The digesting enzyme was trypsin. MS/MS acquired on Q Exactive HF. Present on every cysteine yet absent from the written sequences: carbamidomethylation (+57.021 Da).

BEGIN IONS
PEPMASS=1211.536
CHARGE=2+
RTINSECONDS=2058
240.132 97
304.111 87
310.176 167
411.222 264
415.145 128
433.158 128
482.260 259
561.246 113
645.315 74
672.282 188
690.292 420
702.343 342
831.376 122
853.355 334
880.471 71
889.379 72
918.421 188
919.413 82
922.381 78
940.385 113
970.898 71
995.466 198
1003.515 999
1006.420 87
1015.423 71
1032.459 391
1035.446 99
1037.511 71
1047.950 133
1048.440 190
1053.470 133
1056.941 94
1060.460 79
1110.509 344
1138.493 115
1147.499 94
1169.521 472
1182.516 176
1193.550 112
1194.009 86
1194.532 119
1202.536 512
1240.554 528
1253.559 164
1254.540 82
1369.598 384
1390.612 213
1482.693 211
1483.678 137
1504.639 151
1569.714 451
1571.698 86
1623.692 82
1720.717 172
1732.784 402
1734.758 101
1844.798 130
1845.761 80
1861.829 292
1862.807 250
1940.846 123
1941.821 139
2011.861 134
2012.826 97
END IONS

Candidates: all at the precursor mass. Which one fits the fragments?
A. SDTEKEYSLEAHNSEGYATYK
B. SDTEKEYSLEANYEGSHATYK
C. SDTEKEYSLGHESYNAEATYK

It's A: SDTEKEYSLEAHNSEGYATYK. Matched b and y ions per candidate: 36 for A, 27 for B and 23 for C.

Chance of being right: 0.99
Ions assigned: y2 at 310.176, y3 at 411.222, y4 at 482.260, y5 at 645.315, y6 at 702.343, y7 at 831.376, y8 at 918.421, y9 at 1032.459, y10 at 1169.521, y11 at 1240.554, y12 at 1369.598, y13 at 1482.693, y14 at 1569.714, y15 at 1732.784, y16 at 1861.829, y17++ at 995.466, y19++ at 1110.509, b3 at 304.111, b4 at 433.158, b5 at 561.246, b6 at 690.292, b7 at 853.355, b8 at 940.385, b9 at 1053.470, b10 at 1182.516, b11 at 1253.559, b12 at 1390.612, b13 at 1504.639, b15 at 1720.717, b16++ at 889.379, b17 at 1940.846, b17++ at 970.898, b18 at 2011.861, b18++ at 1006.420, b19++ at 1056.941, b20++ at 1138.493, y9-NH3 at 1015.423, y16-NH3 at 1844.798, b4-H2O at 415.145, b6-H2O at 672.282, b8-H2O at 922.381, b9-H2O at 1035.446, b19-H2O++ at 1047.950, b19-NH3++ at 1048.440, prec-H2O++ at 1202.536